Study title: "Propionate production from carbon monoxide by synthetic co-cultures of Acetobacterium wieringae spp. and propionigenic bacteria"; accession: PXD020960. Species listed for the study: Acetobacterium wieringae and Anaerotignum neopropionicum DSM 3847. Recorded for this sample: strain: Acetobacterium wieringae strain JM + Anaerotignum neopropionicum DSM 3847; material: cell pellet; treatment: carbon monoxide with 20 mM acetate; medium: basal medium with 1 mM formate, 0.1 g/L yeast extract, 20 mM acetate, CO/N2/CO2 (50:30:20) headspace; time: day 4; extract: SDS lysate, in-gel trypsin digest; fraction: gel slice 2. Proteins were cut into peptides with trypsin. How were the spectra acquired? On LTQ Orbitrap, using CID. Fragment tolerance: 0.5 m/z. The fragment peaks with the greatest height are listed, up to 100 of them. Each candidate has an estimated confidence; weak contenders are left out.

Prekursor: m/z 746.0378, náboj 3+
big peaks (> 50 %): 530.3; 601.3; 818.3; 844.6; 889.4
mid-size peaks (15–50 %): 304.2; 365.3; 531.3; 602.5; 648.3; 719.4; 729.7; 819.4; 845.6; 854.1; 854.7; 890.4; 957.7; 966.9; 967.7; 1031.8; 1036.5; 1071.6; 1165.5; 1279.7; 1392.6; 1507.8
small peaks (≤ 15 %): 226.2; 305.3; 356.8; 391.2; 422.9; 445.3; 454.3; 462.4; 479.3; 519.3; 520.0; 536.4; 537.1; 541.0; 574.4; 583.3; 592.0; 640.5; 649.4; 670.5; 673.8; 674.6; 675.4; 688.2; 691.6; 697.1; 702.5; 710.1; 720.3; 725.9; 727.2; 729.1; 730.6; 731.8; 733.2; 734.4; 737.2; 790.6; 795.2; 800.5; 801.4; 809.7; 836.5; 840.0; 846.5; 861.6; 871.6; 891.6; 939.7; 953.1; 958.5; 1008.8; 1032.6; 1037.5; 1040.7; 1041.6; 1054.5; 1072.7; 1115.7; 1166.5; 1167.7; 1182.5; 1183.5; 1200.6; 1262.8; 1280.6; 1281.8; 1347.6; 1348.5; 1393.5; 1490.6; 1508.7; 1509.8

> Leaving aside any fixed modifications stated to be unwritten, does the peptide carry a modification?
None.

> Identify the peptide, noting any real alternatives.
RFGTGEAVAFENIDKAPEER, 0.99

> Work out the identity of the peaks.
y2 or b2 (304.2), y6++ (365.3), b4 (462.4), y8++ (479.3), b5 (519.3), y4 (530.3), y4 13C (531.3), y9++ (536.4), y5 (601.3), y5 13C (602.5), b12++ (640.5), b6 (648.3), b6 13C (649.4), y11++ (674.6), b13++ (697.1), y12++ (710.1), b7 (719.4), b7 13C (720.3), y6 (729.7), y6 13C (730.6), y14++ (795.2), b8-H2O (800.5), b8-NH3 (801.4), b8 or b15++ (818.3), y7 (844.6), y7 13C (845.6), b16++ (854.1), b9 (889.4), b9 13C (890.4), y8 (957.7), y18++ or b18++ (966.9), b19++ or y19-H2O++ (1031.8), b10 (1036.5), b10 13C (1037.5), y19++ (1040.7), y9-NH3 (1054.5), y9 (1071.6), y9 13C (1072.7), b11 (1165.5), b11 13C (1166.5), y10 (1200.6), b12 (1279.7), b12 13C (1280.6), y11 (1347.6), y11 13C (1348.5), b13 (1392.6), b13 13C (1393.5), b14 (1507.8), b14 13C (1508.7)

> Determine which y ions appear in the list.
y4, y5, y6, y7, y8, y9, y10, y11, y12, y14 and y19.

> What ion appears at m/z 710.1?
The peak at m/z 710.1 belongs to y12++, i.e. the last 12 residues (AFENIDKAPEER), charge 2+.